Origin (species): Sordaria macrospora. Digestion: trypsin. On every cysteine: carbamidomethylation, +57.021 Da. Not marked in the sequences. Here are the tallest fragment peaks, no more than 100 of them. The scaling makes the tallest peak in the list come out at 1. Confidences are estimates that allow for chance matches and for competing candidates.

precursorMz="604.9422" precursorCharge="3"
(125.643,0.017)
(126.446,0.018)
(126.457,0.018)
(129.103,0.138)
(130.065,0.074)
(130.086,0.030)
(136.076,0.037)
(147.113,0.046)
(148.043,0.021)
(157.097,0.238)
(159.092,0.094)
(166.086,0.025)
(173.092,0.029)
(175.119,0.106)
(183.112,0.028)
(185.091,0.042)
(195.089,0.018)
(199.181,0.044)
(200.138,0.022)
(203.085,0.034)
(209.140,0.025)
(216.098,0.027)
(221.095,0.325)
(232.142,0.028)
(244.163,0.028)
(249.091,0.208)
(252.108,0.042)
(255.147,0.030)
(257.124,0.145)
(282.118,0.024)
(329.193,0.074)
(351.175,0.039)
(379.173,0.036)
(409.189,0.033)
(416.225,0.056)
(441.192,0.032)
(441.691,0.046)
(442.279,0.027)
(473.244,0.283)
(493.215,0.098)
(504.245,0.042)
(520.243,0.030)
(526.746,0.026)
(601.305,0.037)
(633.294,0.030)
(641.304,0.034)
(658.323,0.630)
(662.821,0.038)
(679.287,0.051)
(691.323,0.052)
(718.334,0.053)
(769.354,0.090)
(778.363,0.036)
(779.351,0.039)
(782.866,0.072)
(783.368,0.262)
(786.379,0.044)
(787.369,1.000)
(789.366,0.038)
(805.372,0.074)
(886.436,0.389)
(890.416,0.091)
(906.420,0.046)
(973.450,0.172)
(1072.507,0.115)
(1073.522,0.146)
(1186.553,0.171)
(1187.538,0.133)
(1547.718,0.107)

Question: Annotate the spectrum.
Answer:
ion	m/z
y(8)	787.37
y(7)	658.32
y(9)	886.44
a(2)	221.10
y(5)	473.24
b(2)	249.09
y(11)	1186.55
y(10)	1072.51
y(1)	175.12
int(PSGHN)	493.22
Imm-W	159.09
y(8)-H2O	769.35
y(3)	329.19
y(15)²⁺	782.87
y(4)	416.23
int(HN)	252.11
b(2)-CH4SO	185.09
y(6)	601.31
int(PSGH)	379.17
y(7)-NH3	641.30
y(2)-NH3	255.15
int(SGH)	282.12
int(GH)	195.09

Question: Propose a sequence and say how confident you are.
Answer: {"M(ox)TPSGHNWVQ(deam)GQGSGPR": "very strong"}

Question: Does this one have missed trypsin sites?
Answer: No site was missed.